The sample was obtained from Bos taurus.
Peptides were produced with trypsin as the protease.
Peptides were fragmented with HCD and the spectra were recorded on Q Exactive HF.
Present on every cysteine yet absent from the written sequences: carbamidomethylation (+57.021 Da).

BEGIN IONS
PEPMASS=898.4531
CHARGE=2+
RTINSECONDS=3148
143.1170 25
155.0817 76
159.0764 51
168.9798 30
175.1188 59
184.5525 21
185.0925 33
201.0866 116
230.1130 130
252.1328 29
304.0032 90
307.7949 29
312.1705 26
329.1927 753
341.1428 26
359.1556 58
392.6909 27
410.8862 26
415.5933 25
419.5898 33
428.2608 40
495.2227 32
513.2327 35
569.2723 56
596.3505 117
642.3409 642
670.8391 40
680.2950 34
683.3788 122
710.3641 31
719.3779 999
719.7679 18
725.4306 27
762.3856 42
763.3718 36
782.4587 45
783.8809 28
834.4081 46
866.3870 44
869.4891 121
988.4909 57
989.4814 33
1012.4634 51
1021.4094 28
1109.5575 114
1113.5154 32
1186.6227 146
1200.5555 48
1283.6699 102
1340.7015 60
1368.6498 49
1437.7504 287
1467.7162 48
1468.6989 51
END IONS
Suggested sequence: SAAEPGPPGYSVSPAVPGR
P(correct): 99%
Molecular formula: C79H122N22O26; Monoisotopic mass: 1794.8901 Da; Precursor mass error: +0.9 ppm; Matched intensity: 82%; Bonds covered: 13 of 18; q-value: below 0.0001; Protein: Hepatic and glial cell adhesion molecule (HEPACAM, A4FUY1); Measured neutral mass: 1794.892 Da
Fragment assignments:
* 155.0817 = internal-PG
* 159.0764 = b2
* 175.1188 = y1
* 185.0925 = internal-SP
* 201.0866 = internal-AE
* 230.1130 = b3
* 252.1328 = internal-PGP
* 312.1705 = y3-NH3
* 329.1927 = y3
* 341.1428 = b4-H2O
* 359.1556 = b4
* 428.2608 = y4
* 495.2227 = b6-H2O
* 513.2327 = b6
* 569.2723 = internal-PGPPGY
* 596.3505 = y6
* 642.3409 = y13 2+
* 683.3788 = y7
* 710.3641 = y15-H2O 2+
* 719.3779 = y15 2+
* 782.4587 = y8
* 869.4891 = y9
* 1113.5154 = b12
* 1186.6227 = y12
* 1200.5555 = b13
* 1283.6699 = y13
* 1340.7015 = y14
* 1368.6498 = b15
* 1437.7504 = y15
* 1467.7162 = b16